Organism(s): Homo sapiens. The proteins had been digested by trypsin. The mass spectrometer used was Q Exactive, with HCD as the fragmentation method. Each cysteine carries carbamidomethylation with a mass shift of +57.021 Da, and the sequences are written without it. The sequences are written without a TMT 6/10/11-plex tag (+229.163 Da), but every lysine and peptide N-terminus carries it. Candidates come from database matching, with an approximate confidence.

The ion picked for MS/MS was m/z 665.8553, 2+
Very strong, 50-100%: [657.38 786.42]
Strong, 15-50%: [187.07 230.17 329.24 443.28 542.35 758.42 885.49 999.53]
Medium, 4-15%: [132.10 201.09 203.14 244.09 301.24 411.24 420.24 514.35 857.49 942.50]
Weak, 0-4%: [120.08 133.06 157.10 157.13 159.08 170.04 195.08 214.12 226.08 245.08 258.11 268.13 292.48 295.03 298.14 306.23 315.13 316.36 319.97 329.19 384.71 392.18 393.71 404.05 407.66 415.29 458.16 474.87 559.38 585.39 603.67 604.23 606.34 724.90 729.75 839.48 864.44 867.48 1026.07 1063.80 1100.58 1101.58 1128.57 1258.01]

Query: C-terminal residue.
L/I (leucine or isoleucine).

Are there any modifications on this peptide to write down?
None to report.

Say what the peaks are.
y1 132.10 | int. VG 157.10 | int. GE-CO 159.08 | int. GE 187.07 | int. EA 201.09 | y2 203.14 | int. NV 214.12 | int. GGE-H2O 226.08 | intact tag 230.17 | int. GGE 244.09 | int. DE 245.08 | int. GEA 258.11 | a1 301.24 | int. GGEA 315.13 | b1 329.24 | a2 415.29 | b2 443.28 | a3 514.35 | b3 542.35 | b4 657.38 | a5 758.42 | b5 786.42 | a6 857.49 | b6-H2O 867.48 | b6 885.49 | b7 942.50 | b8 999.53 | a9 1100.58 | a9 iso1 1101.58 | b9 1128.57

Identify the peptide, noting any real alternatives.
VNVDEVGGEAL, 99%

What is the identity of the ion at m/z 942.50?
m/z 942.50 = b7; the first 7 residues (VNVDEVG), charge 1+.

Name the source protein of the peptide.
Hemoglobin subunit beta (HBB, P68871), residues 19 to 29.